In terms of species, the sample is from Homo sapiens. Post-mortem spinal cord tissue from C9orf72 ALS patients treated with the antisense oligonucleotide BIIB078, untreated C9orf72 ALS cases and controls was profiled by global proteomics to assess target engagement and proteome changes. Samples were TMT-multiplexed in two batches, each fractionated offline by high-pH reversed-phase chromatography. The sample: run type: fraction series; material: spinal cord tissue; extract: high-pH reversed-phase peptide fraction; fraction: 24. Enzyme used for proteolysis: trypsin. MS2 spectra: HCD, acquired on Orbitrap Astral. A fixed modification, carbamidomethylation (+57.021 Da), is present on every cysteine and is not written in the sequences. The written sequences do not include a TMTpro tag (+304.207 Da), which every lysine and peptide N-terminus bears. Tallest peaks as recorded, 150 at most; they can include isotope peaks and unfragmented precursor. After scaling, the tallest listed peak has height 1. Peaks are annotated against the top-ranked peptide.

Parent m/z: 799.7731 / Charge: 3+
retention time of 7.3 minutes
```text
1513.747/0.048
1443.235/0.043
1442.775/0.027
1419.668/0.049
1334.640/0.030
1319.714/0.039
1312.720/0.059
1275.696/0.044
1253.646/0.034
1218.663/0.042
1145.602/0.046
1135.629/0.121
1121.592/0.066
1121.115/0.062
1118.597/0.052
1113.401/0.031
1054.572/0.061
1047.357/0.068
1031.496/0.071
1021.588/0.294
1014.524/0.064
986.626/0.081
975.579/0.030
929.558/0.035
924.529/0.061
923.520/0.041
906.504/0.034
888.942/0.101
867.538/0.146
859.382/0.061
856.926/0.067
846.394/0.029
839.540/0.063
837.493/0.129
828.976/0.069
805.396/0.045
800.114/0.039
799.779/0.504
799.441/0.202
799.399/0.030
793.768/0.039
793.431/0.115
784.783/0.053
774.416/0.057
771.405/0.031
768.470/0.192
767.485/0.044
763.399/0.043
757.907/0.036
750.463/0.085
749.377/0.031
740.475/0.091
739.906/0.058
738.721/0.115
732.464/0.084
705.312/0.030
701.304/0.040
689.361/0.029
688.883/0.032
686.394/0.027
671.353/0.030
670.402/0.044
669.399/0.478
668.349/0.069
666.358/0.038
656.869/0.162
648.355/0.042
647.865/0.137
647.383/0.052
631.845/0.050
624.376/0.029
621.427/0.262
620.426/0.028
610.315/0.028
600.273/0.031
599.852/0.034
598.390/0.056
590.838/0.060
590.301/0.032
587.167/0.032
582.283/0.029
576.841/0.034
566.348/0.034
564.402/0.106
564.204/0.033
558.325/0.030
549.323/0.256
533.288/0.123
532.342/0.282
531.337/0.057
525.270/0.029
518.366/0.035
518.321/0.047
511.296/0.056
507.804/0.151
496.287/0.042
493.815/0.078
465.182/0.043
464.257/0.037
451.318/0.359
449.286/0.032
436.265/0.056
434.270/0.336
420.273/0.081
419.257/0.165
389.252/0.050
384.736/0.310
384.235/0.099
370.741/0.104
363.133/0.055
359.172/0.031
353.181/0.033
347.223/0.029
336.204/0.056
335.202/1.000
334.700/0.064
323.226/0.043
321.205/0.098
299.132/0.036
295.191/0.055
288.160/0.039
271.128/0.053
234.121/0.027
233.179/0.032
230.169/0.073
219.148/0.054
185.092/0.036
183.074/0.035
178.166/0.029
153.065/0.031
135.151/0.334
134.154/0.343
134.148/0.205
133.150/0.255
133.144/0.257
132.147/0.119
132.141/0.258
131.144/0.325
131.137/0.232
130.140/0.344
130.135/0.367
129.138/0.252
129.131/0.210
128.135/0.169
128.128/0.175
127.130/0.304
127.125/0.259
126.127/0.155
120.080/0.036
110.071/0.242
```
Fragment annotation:
m/z 110.071: immonium H
m/z 120.080: immonium F
m/z 126.127: tag reporter
m/z 127.125: tag reporter
m/z 127.130: tag reporter
m/z 128.128: tag reporter
m/z 128.135: tag reporter
m/z 129.131: tag reporter
m/z 129.138: tag reporter
m/z 130.135: tag reporter
m/z 130.140: tag reporter
m/z 131.137: tag reporter
m/z 131.144: tag reporter
m/z 132.141: tag reporter
m/z 132.147: tag reporter
m/z 133.144: tag reporter
m/z 133.150: tag reporter
m/z 134.148: tag reporter
m/z 134.154: tag reporter
m/z 135.151: tag reporter
m/z 185.092: internal PS
m/z 299.132: internal NPS
m/z 335.202: b3^2
m/z 336.204: internal HVV
m/z 363.133: internal TM[Oxidation]N
m/z 384.736: b4^2
m/z 419.257: b1
m/z 434.270: b5^2
m/z 449.286: internal LHVV
m/z 451.318: y1
m/z 507.804: b6^2
m/z 511.296: y7^2
m/z 532.342: b2
m/z 549.323: b7-H2O^2
m/z 558.325: b7^2
m/z 564.402: y2
m/z 621.427: y3
m/z 631.845: b8^2
m/z 669.399: b3
m/z 670.402: b3+i
m/z 732.464: y4-H2O
m/z 740.475: a4
m/z 750.463: y4
m/z 768.470: b4
m/z 837.493: y5
m/z 839.540: a5
m/z 867.538: b5
m/z 888.942: b13^2
m/z 906.504: y6-H2O
m/z 924.529: y6
m/z 1021.588: y7
m/z 1118.597: y8-NH3
m/z 1135.629: y8
m/z 1218.663: y9-CH4SO
m/z 1319.714: y10-CH4SO
m/z 1513.747: y11-NH3
Putative IDs:
1. NLHVVFTM[Oxidation]NPSSEGLK (99%)
Mods: oxidation on M8
Elemental formula: C94[13C]14H175N23[15N]4O31S
Mass error: -1.9 ppm
Explained intensity: 66%
Bond coverage: 15 of 15
Order not shown by the fragments: none